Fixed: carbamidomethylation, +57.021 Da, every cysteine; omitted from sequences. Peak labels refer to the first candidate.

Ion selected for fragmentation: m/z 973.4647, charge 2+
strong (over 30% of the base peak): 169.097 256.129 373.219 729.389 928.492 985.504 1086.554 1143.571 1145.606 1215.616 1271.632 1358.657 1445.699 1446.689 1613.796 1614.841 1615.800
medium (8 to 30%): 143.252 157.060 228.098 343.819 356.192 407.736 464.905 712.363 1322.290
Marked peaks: y3+ (373.219); y7+ (729.389); y10+ (928.492); y11+ (985.504); y12+ (1086.554); y13+ (1143.571); y15+ (1271.632); y16+ (1358.657); y17+ (1445.699); y19+ (1613.796); y3-NH3+ (356.192); y7-NH3+ (712.363); b2-H2O+ (157.060); b3-H2O+ (228.098); internal PA (169.097); internal ASP (256.129)
Proposed peptide: SSASPASSGAGTGGAAPSTAPTR
Probability: 0.90
PTMs: none | Elemental formula: C77H128N26O33 | Theoretical neutral mass: 1944.9137 Da | Error: +0.6 ppm | Cleavages seen: 10 of 22 | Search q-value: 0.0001 | From protein: ADP-ribosylation factor GTPase-activating protein GCS1 (MMYC01_200136, A0A150ASP5) | Protein positions: 148-170 | Observed mass: 1944.915 Da | Residues the ladder does not order: S1-S4, P5-A6, G9-A10, G14-A16, P17-A20, P21-R23

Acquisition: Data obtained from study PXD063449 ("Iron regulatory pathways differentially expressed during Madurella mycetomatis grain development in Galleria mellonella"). Derived from Madurella mycetomatis. Sample conditions: strain: MM55; material: mycelia; treatment: iron limitation; time: 7 days; medium: iron-deplete yeast nitrogen base with glucose and glutamine, pH 6.5; extract: SDS lysate, FASP tryptic digest. Protease used: trypsin. Data were collected with HCD fragmentation on Q Exactive.